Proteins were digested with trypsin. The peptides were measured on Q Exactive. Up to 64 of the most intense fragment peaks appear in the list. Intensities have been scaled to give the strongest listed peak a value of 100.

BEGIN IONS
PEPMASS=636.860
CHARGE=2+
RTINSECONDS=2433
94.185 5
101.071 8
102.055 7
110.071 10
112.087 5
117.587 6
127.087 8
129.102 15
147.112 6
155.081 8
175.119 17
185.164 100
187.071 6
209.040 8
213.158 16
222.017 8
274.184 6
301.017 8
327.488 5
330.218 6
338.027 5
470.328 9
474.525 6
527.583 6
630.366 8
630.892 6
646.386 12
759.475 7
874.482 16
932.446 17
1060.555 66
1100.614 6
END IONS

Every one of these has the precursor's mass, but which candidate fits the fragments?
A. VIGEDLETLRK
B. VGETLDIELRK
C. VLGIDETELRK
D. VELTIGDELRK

Answer: A, VIGEDLETLRK. Compare the matched b and y ions: 6 for A, 1 for B, 4 for C and 1 for D.

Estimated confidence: 99%
Peak assignments: a2 185.16; y9 1060.56; y7 874.48; b2 213.16; y1-18 129.10; y5 646.39; y6 759.48; imm E 102.06; int GE 187.07; y1 147.11; imm R-17 112.09